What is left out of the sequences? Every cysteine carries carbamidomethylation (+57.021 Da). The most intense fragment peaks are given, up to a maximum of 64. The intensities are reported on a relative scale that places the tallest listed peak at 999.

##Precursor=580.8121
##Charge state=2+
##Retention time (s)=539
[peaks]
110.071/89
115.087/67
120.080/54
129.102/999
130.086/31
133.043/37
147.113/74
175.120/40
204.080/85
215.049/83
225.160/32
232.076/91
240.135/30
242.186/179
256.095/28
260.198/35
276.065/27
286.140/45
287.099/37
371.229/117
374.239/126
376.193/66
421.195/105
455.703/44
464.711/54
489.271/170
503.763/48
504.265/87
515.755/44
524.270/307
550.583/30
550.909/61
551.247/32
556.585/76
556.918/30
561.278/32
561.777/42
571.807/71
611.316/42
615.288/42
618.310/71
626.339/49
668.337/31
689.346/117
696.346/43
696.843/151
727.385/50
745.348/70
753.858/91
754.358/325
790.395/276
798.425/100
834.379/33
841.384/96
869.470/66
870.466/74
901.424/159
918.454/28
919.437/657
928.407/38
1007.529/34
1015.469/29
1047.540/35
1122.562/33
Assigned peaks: 147.113 -> y1; 260.198 -> y2; 374.239 -> y3; 489.271 -> y4; 618.310 -> y5; 689.346 -> y6; 790.395 -> y7; 919.437 -> y8; 1047.540 -> y9; 524.270 -> y9++; 242.186 -> b2; 371.229 -> b3; 901.424 -> b8; 129.102 -> y1-H2O; 130.086 -> y1-NH3; 515.755 -> y9-NH3++; 225.160 -> b2-NH3; 571.807 -> precursor-H2O++
Putative peptide: LKETAEN[+0.9840]NLK (confidence 95%)
Molecular formula: C49H85N13O19; Theoretical neutral mass: 1159.6085 Da; Mass error: +1.0 ppm; Explained intensity: 55%; Cleavages seen: 9 of 9; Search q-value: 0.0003; From protein: Heat shock protein 105 kDa (Hsph1, Q61699); Residues: 125-134; Species: Mus musculus; Precursor neutral mass: 1159.610 Da; Order not fixed by the main ion series: none

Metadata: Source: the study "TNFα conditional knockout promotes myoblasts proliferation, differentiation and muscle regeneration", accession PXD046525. The sample was obtained from Mus musculus. Conditions of this sample: material: primary myoblasts; genotype: floxed control (Tnf flox); time: 2 days differentiation; extract: cytoplasmic protein fraction. Protein cleavage by trypsin. Spectra were acquired by HCD fragmentation; the instrument was Orbitrap Exploris 480.